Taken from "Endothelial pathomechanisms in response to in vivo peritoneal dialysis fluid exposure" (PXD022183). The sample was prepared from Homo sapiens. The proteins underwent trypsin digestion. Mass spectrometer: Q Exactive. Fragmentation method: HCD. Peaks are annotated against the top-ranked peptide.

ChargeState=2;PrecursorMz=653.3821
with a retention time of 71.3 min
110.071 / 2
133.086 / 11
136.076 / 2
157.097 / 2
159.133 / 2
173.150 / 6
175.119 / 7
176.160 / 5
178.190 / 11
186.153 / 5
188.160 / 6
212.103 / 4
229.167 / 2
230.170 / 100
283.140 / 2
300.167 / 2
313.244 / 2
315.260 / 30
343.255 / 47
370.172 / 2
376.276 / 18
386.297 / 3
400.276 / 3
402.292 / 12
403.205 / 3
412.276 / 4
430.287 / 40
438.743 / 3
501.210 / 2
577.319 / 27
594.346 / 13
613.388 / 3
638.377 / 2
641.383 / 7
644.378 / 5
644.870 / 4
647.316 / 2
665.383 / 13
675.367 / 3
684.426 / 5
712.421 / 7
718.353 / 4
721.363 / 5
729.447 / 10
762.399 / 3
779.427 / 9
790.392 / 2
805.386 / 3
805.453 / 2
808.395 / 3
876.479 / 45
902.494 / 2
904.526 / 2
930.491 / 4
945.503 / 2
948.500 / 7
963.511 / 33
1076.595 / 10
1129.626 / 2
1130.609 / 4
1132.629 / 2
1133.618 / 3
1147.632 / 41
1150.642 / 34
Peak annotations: y1 (376.276) | y2 (594.346) | y3 (665.383) | y4 (779.427) | y5 (876.479) | y5(2+) (438.743) | y6 (963.511) | b1 (343.255) | b2 (430.287) | b4 (641.383) | b5 (712.421) | b6 (930.491) | y2-17 (577.319) | y4-17 (762.399) | y6-18 (945.503) | b2-18 (412.276) | a1 (315.260) | a2 (402.292) | a4 (613.388) | a5 (684.426) | a6 (902.494) | prec-18(2+) (644.378) | prec-17(2+) (644.870) | internal PN (212.103) | internal PNA (283.140) | internal SPNA (370.172) | internal PNAW(+31.99) (501.210) | tag ion (230.170)
Possible sequences: {"(+229.16)-LSPNAW(+31.99)K(+229.16)": 0.90}
Modified residues: a TMT 6/10/11-plex tag on the N-terminus, dioxidation on W6 and a TMT 6/10/11-plex tag on K7; Molecular formula: C54[13C]8H98N12[15N]2O16; Error: +0.2 ppm; Intensity explained: 67%; Cleavages seen: 6 of 6; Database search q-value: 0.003; Protein match: 2,4-dienoyl-CoA reductase [(3E)-enoyl-CoA-producing], mitochondrial (DECR1, Q16698); Residues: 156-162; Organism: Homo sapiens; Order taken from the database: none